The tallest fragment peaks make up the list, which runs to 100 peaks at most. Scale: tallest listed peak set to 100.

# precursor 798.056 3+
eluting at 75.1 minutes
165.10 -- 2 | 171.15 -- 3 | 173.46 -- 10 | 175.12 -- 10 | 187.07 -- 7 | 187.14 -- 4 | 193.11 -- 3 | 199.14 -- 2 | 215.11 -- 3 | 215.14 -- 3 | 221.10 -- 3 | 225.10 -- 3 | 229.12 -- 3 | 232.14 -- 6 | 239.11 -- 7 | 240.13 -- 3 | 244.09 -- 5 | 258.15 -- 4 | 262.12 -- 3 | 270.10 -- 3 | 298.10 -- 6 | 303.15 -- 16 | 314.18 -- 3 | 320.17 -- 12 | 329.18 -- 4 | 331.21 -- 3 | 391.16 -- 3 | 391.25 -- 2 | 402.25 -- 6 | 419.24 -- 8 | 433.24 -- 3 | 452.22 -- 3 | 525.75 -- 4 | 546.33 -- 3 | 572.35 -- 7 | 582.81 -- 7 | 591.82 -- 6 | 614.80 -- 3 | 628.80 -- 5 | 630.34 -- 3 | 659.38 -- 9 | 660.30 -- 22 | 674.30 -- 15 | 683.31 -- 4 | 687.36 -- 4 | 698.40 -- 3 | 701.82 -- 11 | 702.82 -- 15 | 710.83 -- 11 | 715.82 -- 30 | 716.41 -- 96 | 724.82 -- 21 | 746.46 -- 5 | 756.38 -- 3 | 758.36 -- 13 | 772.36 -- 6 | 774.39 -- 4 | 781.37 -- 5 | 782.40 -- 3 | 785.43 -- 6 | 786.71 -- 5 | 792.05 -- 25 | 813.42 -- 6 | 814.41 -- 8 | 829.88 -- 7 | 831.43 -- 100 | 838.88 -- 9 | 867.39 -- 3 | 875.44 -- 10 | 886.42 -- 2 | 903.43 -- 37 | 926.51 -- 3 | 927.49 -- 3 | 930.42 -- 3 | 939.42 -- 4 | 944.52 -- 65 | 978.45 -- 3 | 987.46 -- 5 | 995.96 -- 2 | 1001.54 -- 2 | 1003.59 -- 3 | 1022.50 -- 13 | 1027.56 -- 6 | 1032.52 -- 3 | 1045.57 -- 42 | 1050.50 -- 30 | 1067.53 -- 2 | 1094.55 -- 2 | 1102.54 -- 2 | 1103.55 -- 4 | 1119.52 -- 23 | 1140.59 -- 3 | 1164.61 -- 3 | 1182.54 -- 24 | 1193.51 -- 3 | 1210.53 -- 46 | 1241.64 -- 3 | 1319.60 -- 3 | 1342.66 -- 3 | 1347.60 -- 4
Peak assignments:
175.12: y1
187.14: TL-CO internal
215.11: y2-NH3
215.14: TL internal
221.10: HT-H2O internal
229.12: LN[Deamidated] internal
232.14: y2
239.11: HT internal
240.13: SGL-H2O internal
258.15: SGL internal
270.10: C[Carbamidomethyl]H-CO internal
298.10: C[Carbamidomethyl]H internal
303.15: b2-NH3
314.18: y3-NH3
320.17: b2
329.18: SGLA internal
331.21: y3
391.25: a3
402.25: y4
419.24: b3
452.22: b8^2
525.75: b9^2
572.35: y6
582.81: y12-H2O^2
591.82: y12^2
630.34: b5
659.38: y7
674.30: b11^2
687.36: b6
698.40: y8-H2O
715.82: b12-H2O^2
716.41: y8
724.82: b12^2
756.38: b7-H2O
772.36: b13-H2O^2
774.39: b7
781.37: b13^2
792.05: precursor-H2O^3
813.42: y9-H2O
814.41: y9-NH3
829.88: b14-H2O^2
831.43: y9
838.88: b14^2
867.39: b15^2
875.44: a8
903.43: b8
926.51: y10-H2O
927.49: y10-NH3
930.42: b17-H2O^2
939.42: b17^2
944.52: y10
978.45: y19-H2O^2
987.46: y19^2
995.96: b18^2
1022.50: a9
1027.56: y11-H2O
1045.57: y11
1050.50: b9
1164.61: y12-H2O
1182.54: a10
1193.51: b10-NH3
1210.53: b10
1319.60: a11
1342.66: y13
1347.60: b11
Assignment: YRVPNGSEFC[Carbamidomethyl]HTLN[Deamidated]GSGLAVGR - 0.99
Molecular formula: C102H158N32O33S
Explained intensity: 80%
Cleavages seen: 19 of 21
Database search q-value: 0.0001
Protein match: Serine--tRNA ligase (serS, Q8RH11)
Organism: Fusobacterium nucleatum
Order not fixed by the main ion series: Y1-R2, P4-N5

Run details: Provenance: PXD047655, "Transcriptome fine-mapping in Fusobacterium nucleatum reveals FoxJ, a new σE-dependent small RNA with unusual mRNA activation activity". Taxonomy: Fusobacterium nucleatum subsp. nucleatum ATCC 23726. Sample conditions: strain: ATCC 23726; material: cells; genome: NZ_CP028109.1. The protease used was trypsin. Acquired on Orbitrap Fusion with HCD.